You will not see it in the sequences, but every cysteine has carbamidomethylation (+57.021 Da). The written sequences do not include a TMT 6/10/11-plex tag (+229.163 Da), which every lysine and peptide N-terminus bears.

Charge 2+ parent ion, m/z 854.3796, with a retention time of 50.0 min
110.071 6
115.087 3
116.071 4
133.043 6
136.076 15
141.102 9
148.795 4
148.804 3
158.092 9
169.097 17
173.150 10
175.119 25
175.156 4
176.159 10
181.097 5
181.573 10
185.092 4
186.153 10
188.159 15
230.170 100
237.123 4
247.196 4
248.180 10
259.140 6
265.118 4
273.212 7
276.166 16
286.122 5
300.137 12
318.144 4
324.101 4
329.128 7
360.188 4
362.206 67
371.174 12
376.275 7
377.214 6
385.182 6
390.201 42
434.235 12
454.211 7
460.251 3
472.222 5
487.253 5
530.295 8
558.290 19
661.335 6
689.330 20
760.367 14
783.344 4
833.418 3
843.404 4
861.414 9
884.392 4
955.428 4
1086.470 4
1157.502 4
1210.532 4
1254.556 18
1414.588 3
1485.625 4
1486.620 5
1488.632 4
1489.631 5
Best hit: CPAMATYCM[Oxidation]TTR
Estimated confidence: firm, 99%
PTMs: oxidation on M9
Elemental formula: C66[13C]4H115N18[15N]O22S4
Theoretical neutral mass: 1706.7451 Da
Mass error: -0.3 ppm
Share of listed intensity explained: 73%
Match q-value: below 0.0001
Protein: Ly-6/neurotoxin-like protein 1 (Lynx1, P0DP60)
Taxon: Mus musculus
Marked peaks: 175.119 = y1+, 276.166 = y2+, 377.214 = y3+, 390.201 = b1+, 487.253 = b2+, 558.290 = b3+, 689.330 = b4+, 760.367 = b5+, 861.414 = b6+, 158.092 = y1-NH3+, 259.140 = y2-NH3+, 360.188 = y3-NH3+, 460.251 = y4-CH4SO+, 783.344 = y6-CH4SO+, 884.392 = y7-CH4SO+, 955.428 = y8-CH4SO+, 1086.470 = y9-CH4SO+, 1157.502 = y10-CH4SO+, 1254.556 = y11-CH4SO+, 843.404 = b6-H2O+, 1414.588 = b10-H2O+, 362.206 = a1+, 530.295 = a3+, 661.335 = a4+, 833.418 = a6+, 141.102 = internal-PA-CO, 169.097 = internal-PA, 237.123 = internal-TY-CO, 265.118 = internal-TY, 300.137 = internal-PAM, 324.101 = internal-YC, 371.174 = internal-PAMA, 472.222 = internal-PAMAT, 133.043 = imm(C(cam)), 136.076 = imm(Y), 230.170 = intact tag

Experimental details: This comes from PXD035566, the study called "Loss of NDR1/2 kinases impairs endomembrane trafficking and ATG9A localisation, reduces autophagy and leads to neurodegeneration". organism=Mus musculus. Hippocampus lysis, trypsin digestion, TMT 10-plex labelling, pooling, C18 cleanup, sequential TiO2/Fe-NTA phosphoenrichment (flow-through for total proteome), high-pH reversed-phase fractionation; DDA on Orbitrap Eclipse with HCD MS2 or SPS MS3. Experimental condition: strain: C57BL/6J background; material: hippocampus; time: postnatal day 20; extract: total proteome (phospho-enrichment flow-through), high-pH reversed-phase fraction; tmt mix: 5 control and 5 Ndr1/2 double knockout hippocampi; fraction: high-pH fraction 4. The protein sample was treated with trypsin for digestion. Instrument and fragmentation method: Orbitrap Eclipse, HCD.